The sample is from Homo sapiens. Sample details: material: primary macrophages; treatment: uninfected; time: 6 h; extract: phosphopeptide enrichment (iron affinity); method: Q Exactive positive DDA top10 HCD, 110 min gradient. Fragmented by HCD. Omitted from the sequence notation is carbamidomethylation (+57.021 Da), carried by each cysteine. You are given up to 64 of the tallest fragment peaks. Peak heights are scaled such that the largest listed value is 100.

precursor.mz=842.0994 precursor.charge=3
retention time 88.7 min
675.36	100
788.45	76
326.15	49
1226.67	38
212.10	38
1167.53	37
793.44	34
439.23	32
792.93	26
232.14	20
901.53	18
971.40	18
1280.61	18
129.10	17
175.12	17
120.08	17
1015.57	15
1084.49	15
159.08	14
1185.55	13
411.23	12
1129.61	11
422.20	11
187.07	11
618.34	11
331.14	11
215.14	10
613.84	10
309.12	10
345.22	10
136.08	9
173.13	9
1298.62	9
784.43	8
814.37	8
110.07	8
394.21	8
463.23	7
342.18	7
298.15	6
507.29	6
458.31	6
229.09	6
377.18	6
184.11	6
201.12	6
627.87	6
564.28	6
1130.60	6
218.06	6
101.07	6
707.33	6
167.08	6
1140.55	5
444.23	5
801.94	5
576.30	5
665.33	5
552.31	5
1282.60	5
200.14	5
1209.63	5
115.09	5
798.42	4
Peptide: DASTQTTHELTIPNNLIGCIIGR, probability 99%
Chemical formula: C106H178N32O37S | Monoisotopic mass: 2523.2751 Da | Bond coverage: 15 of 22 | Protein match: Poly(rC)-binding protein 1 (PCBP1, Q15365) | Protein positions: 275-297 | Species: Homo sapiens | Residues whose order the peaks leave open: D1-A2, S3-E9
Interpreted peaks: y6 = 675.36 | y7 = 788.45 | PNN internal = 326.15 | y11 = 1226.67 | PN internal = 212.10 | b11-18 = 1167.53 | IPNN internal = 439.23 | y2 = 232.14 | y8 = 901.53 | b9 = 971.40 | b12-18 = 1280.61 | y1 = 175.12 | y9 = 1015.57 | b10 = 1084.49 | a2 = 159.08 | b11 = 1185.55 | y10 = 1129.61 | b2 = 187.07 | y5 = 618.34 | IGC internal = 331.14 | LT internal = 215.14 | y11(2+) = 613.84 | y3 = 345.22 | b12 = 1298.62 | H immonium = 110.07 | NNL internal = 342.18 | y4 = 458.31 | NN internal = 229.09 | PN-28 internal = 184.11 | GC internal = 218.06 | Q immonium = 101.07 | LIGC internal = 444.23 | PNNLI internal = 552.31